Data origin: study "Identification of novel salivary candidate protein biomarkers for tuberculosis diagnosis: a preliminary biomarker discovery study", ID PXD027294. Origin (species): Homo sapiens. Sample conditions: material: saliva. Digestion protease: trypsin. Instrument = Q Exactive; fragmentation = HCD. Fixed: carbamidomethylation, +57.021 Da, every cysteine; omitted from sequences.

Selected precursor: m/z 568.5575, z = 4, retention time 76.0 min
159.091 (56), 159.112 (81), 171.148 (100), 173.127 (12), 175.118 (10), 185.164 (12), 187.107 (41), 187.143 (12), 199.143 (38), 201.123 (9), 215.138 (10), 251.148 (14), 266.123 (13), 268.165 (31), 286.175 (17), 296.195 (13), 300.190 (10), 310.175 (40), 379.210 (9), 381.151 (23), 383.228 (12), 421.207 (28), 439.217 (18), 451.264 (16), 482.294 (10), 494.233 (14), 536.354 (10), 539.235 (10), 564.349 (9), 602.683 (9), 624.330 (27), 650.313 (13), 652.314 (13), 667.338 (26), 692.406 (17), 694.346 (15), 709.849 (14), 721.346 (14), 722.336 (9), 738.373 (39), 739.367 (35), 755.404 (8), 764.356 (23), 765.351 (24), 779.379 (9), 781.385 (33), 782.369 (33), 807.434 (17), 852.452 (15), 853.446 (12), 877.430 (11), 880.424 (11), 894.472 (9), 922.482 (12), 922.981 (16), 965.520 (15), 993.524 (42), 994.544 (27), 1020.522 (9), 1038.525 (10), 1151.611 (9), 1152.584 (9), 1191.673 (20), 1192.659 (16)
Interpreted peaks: 310.175 = y2 | 439.217 = y3 | 667.338 = y5 | 781.385 = y6 | 894.472 = y7 | 993.524 = y16^2 | 199.143 = b2 | 286.175 = b3 | 1191.673 = b11 | 421.207 = y3-18 | 650.313 = y5-17 | 764.356 = y6-17 | 877.430 = y7-17 | 722.336 = y11-17^2 | 268.165 = b3-18 | 171.148 = a2 | 300.190 = int. SVL | 379.210 = int. LHQ | 381.151 = int. HQD | 451.264 = int. TVLH | 494.233 = int. LHQD | 159.091 = imm(W)
Ranking: {"VVSVLTVLHQDWLNGK(carb)EYK": 0.40}
Precursor neutral mass: 2270.201 Da